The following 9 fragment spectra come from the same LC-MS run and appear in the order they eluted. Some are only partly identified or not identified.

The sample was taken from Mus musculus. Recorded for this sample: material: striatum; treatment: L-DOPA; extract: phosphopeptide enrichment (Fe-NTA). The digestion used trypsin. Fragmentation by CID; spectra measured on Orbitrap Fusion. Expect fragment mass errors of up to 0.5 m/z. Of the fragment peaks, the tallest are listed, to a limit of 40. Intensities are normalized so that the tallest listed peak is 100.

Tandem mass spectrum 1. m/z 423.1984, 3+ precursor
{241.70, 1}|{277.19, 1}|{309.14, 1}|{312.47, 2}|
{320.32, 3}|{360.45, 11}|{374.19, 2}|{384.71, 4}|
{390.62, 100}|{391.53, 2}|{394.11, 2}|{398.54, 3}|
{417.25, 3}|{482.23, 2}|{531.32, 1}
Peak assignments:
  482.23 y4
  384.71 b5-H2O^2
  390.62 precursor-H3PO4^3
  417.25 precursor-H2O^3
Ranked matches:
1) (+229.16)-S(+79.97)C(+57.02)SAAGLHR | 0.45
2) (+229.16)-SC(+57.02)S(+79.97)AAGLHR | 0.45
Source protein: 5'-AMP-activated protein kinase catalytic subunit alpha-2 (Prkaa2, Q8BRK8)
Location: 489-497

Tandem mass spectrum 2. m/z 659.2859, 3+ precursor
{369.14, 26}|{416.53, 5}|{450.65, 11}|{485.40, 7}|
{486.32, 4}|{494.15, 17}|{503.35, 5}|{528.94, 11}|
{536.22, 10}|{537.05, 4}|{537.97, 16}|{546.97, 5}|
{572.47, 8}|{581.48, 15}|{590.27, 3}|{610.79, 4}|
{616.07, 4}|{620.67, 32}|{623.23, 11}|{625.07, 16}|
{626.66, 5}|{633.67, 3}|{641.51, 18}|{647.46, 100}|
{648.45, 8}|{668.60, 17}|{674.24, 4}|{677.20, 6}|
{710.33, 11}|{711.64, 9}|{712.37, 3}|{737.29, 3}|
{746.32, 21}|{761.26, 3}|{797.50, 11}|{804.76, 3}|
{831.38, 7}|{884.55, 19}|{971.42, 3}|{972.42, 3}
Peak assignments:
  369.14 y3 +PPR
  536.22 y4 +S(+79.97)
  623.23 y5 +S
  710.33 y6 +S
  797.50 y7 +S
  884.55 y8 +S
  971.42 y9 +S
  737.29 y15^2
  647.46 b5
  831.38 b7 +PS
  546.97 b10^2 +SSS
  537.97 b10-H2O^2
  581.48 b11-H2O^2
  625.07 b12-H2O^2
  668.60 b13-H2O^2
  537.05 y4 M+1
  648.45 b5 M+1
Ranked matches:
1) (+229.16)-ASDSGPSSSSSSSSS(+79.97)PPR | 0.90
2) (+229.16)-ASDSGPSSSSSSSS(+79.97)SPPR | 0.05
Calculated mass: 1974.8371 Da
Mass error: -0.6 ppm
Intensity explained: 60%
Bonds covered: 10 of 17
Source protein: Drebrin (Dbn1, Q9QXS6)
Location: 330-347

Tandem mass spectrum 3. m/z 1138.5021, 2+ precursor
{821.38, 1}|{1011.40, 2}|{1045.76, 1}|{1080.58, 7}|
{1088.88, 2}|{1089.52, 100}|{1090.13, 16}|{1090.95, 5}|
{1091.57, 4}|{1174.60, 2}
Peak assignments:
  821.38 y7
  1045.76 b5
  1174.60 b6 +E
  1089.52 precursor-H3PO4^2
Ranked matches:
1) (+229.16)-EK(+229.16)AEEEGGS(+79.97)EEEGSDR | 0.45
2) (+229.16)-EK(+229.16)AEEEGGSEEEGS(+79.97)DR | 0.10

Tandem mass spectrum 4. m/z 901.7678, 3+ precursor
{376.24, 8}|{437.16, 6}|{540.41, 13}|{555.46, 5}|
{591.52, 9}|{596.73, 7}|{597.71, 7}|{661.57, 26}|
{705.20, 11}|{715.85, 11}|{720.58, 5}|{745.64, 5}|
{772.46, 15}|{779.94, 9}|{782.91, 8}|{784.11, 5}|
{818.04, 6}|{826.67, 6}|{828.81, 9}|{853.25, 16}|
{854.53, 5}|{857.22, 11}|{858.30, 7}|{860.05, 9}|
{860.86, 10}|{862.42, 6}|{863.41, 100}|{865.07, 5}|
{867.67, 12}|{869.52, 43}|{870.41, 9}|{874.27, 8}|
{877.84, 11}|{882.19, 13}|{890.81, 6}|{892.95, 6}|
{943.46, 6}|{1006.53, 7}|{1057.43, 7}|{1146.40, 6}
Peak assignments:
  376.24 y1 +K(+229.16)
  591.52 y3 +SQ
  720.58 y4 +E
  867.67 y5 +F
  555.46 b3 +(+229.16)-IPD
  540.41 b8^2
  661.57 b10^2 +LE
  705.20 b11^2 +S
  1057.43 b17^2
  863.41 y14-H3PO4^2
  782.91 b13-H3PO4^2
  826.67 b14-H3PO4^2
  943.46 b16-H3PO4^2
  869.52 precursor-H3PO4^3
Ranked matches:
1) (+229.16)-IPDSTHAQLESSS(+79.97)SSFESQK(+229.16) | 0.35
2) (+229.16)-IPDSTHAQLESS(+79.97)SSSFESQK(+229.16) | 0.25
3) (+229.16)-IPDSTHAQLES(+79.97)SSSSFESQK(+229.16) | 0.15
4) (+229.16)-IPDSTHAQLESSSSS(+79.97)FESQK(+229.16) | 0.10
Source protein: Regulating synaptic membrane exocytosis protein 2 (Rims2, Q9EQZ7)
Location: 771-790

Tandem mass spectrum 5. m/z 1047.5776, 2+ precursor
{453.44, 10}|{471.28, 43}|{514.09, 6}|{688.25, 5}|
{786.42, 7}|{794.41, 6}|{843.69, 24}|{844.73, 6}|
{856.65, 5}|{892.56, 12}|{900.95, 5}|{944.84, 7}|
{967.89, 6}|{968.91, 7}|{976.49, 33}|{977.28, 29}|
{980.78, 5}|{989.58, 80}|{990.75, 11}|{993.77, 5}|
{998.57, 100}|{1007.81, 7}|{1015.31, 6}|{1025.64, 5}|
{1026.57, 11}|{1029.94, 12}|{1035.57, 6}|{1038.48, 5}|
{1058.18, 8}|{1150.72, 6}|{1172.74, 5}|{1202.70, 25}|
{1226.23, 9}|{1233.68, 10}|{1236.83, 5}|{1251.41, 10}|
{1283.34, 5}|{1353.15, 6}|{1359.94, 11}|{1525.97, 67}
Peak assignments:
  843.69 y6
  944.84 y7 +T
  1202.70 y9 +EE
  1525.97 y12 +PLI
  892.56 b6
  1150.72 b8 +EE
  1251.41 b9 +T
  471.28 b3-H3PO4
  794.41 b6-H3PO4
  1233.68 b9-H2O
  998.57 precursor-H3PO4^2
  844.73 y6 M+1
Ranked matches:
1) (+229.16)-ATS(+79.97)PLIEETPIGSIK(+229.16) | 0.80
2) (+229.16)-AT(+79.97)SPLIEETPIGSIK(+229.16) | 0.10
Source protein: Ankyrin-2 (Ank2, Q8C8R3)
Location: 1720-1734

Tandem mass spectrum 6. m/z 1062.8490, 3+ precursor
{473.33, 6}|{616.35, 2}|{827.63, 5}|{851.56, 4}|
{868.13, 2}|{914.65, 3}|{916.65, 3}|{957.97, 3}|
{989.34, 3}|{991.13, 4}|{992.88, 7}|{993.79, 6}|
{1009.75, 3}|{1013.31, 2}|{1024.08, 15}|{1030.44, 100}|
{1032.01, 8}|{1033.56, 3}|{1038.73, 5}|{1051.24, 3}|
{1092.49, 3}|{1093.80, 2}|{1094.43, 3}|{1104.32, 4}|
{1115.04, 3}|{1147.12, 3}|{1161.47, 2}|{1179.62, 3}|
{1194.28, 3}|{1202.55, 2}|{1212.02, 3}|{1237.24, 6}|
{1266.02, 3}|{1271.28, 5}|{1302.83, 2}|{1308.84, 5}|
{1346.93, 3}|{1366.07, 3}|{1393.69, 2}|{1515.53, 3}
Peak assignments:
  473.33 y2 +PK(+229.16)
  1393.69 y9
  827.63 y11^2 +LF
  1115.04 y16^2
  1237.24 y18^2 +DE
  1202.55 b8
  616.35 b4-H3PO4
  989.34 b7-H3PO4
  1515.53 b11-H2O
  1308.84 b20-H3PO4^2
  1030.44 precursor-H3PO4^3
Ranked matches:
1) (+229.16)-GLFS(+79.97)DEEDSEDLFSSQSSSK(+229.16)PK(+229.16) | 0.90
Calculated mass: 3185.5262 Da
Mass error: -0.3 ppm
Intensity explained: 55%
Bonds covered: 6 of 21
Source protein: WASH complex subunit 2 (Washc2, Q6PGL7)
Location: 530-551

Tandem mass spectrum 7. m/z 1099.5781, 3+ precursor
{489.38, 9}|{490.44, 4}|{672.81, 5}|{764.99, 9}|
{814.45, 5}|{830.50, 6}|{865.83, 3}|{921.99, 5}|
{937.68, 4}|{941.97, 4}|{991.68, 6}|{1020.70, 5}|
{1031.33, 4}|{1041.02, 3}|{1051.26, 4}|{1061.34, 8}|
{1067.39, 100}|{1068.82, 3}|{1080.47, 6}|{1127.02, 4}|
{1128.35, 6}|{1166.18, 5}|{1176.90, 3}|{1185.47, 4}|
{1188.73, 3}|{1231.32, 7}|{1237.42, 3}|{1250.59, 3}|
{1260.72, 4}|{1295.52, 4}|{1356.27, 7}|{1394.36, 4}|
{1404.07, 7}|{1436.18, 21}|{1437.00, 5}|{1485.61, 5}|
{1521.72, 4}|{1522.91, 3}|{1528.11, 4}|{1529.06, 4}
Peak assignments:
  489.38 y2 +LK(+229.16)
  830.50 y5 +PED
  1528.11 y10
  921.99 y13^2 +SEV
  1166.18 y17^2
  1436.18 y21^2
  1185.47 b18-H3PO4^2
  1067.39 precursor-H3PO4^3
  490.44 y2 M+1
  1529.06 y10 M+1
Ranked matches:
1) (+229.16)-VPLLFS(+79.97)DEEDSEVPSGVK(+229.16)PEDLK(+229.16) | 0.85
Calculated mass: 3295.7085 Da
Mass error: +1.2 ppm
Intensity explained: 53%
Bonds covered: 6 of 22
Source protein: WASH complex subunit 2 (Washc2, Q6PGL7)
Location: 718-740

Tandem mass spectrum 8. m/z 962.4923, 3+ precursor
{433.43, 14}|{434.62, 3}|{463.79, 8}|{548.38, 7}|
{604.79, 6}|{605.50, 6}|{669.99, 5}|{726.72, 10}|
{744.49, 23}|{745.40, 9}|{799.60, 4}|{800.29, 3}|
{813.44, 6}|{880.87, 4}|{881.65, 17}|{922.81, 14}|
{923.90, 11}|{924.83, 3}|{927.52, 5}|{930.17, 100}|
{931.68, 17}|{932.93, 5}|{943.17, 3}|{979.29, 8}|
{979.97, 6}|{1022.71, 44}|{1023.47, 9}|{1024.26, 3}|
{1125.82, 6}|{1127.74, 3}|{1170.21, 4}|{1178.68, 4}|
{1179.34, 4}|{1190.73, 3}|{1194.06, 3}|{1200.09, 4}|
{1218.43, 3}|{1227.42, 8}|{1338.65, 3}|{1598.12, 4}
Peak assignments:
  433.43 y2 +GK(+229.16)
  548.38 y3 +D
  744.49 y5 +PV
  1125.82 y8 +TLS(+79.97)
  604.79 b6^2
  1598.12 b9 +EIF
  880.87 b10^2 +Y
  931.68 b11^2 +T
  1227.42 b16^2
  813.44 y6-H3PO4
  463.79 y7-H3PO4^2
  922.81 b11-H2O^2
  1022.71 b13-H3PO4^2
  930.17 precursor-H3PO4^3
  434.62 y2 M+1
  745.40 y5 M+1
Ranked matches:
1) (+229.16)-DK(+229.16)PMYDEIFYTLS(+79.97)PVDGK(+229.16) | 0.98
Calculated mass: 2884.4578 Da
Mass error: -1.0 ppm
Intensity explained: 68%
Bonds covered: 7 of 17
Source protein: EH domain-containing protein 3 (Ehd3, Q9QXY6)
Location: 444-461

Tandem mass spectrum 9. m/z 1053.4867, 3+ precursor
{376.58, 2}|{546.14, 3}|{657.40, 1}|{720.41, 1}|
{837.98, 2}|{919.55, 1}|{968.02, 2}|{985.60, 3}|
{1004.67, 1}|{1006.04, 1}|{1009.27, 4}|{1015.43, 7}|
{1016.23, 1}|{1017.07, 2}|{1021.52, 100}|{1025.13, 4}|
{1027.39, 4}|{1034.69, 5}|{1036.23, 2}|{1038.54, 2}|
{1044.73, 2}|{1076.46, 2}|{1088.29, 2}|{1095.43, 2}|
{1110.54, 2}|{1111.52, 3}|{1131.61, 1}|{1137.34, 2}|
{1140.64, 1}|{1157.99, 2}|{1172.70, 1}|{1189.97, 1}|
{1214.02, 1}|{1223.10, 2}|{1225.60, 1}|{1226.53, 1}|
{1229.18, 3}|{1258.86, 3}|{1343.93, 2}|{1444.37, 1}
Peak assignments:
  985.60 y6
  1025.13 y14^2
  546.14 b4
Ranked matches:
1) (+229.16)-GSGDTSNFDDYEEEEIRVS(+79.97)ITEK(+229.16) | 0.55
2) (+229.16)-GSGDTSNFDDYEEEEIRVSIT(+79.97)EK(+229.16) | 0.30
Source protein: cAMP-dependent protein kinase catalytic subunit beta (Prkacb, P68181)
Location: 321-343